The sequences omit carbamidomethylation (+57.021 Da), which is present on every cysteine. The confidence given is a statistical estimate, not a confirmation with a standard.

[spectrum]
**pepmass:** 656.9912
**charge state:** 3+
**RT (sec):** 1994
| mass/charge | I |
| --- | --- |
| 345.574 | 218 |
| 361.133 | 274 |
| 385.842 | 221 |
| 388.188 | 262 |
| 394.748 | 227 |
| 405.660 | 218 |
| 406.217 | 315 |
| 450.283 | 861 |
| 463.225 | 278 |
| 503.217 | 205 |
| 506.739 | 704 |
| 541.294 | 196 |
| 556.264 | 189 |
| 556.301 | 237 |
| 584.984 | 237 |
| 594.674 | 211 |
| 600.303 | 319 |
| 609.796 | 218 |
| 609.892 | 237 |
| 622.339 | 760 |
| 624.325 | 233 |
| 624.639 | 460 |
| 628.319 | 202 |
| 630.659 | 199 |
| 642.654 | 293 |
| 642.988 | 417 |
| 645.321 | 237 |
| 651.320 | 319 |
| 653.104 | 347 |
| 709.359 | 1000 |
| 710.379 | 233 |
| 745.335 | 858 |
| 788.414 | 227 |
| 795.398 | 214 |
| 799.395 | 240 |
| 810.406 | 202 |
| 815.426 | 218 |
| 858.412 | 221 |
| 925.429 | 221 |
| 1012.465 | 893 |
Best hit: (+43.01)-TDLEKDIVSDTSGDFRK (80%)
Neutral mass: 1967.952 Da
Peak annotations: int(DTSG) at 361.133 | y3 at 450.283 | y8 2+ at 463.225 | y9 2+ at 506.739 | y10 2+ at 556.264 | y5 at 622.339 | p-NH3 3+ at 651.320 | y6 at 709.359 | b6 at 745.335 | y7 at 810.406 | b7 at 858.412 | y8 at 925.429 | y9 at 1012.465

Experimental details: The biological material was derived from Ovis aries. Enzyme: trypsin. The instrument in this experiment was timsTOF Pro.